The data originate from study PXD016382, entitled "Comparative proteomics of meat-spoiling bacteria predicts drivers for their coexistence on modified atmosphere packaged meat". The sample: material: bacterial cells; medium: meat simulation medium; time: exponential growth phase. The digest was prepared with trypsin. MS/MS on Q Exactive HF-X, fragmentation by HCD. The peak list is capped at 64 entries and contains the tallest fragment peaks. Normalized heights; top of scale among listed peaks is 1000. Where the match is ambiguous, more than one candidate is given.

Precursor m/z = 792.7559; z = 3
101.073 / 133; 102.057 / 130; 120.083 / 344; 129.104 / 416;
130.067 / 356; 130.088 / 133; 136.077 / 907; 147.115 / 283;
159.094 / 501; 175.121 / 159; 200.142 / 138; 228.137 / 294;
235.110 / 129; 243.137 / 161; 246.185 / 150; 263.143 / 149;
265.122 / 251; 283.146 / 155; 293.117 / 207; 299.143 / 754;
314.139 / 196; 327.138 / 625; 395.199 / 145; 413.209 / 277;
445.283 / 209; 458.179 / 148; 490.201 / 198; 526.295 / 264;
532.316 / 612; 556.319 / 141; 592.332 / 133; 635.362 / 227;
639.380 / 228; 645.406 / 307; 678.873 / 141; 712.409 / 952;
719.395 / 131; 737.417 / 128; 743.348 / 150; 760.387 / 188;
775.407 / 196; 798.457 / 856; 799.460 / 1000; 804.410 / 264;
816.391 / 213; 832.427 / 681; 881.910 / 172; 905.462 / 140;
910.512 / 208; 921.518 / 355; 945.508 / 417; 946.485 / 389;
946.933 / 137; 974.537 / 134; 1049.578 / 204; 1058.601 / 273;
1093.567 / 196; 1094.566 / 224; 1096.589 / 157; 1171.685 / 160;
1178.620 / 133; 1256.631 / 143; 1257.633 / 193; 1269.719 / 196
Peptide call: KANELGVPTWTEQEFISAQVK isolated at M+1 (prob. 0.90)
Calculated monoisotopic mass: 2374.2169 Da | Intensity explained: 35% | Residues whose order the peaks leave open: K1-A2, N3-L5, G6-V7, P8-T9, E14-F15, A18-Q19
Explained peaks: Imm-Q = 101.073; Imm-E = 102.057; Imm-F = 120.083; y1-18 = 129.104; y1-17 = 130.088; y1 = 147.115; Imm-W = 159.094; b2 = 200.142; y2 = 246.185; y4 = 445.283; y5 = 532.316; b5 = 556.319; y6 = 645.406; b7 = 712.409; internal PTWTEQ = 743.348; y14^2 = 832.427; b9 = 910.512; y8 = 921.518; y9 = 1049.578; b10 = 1096.589; y10 = 1178.620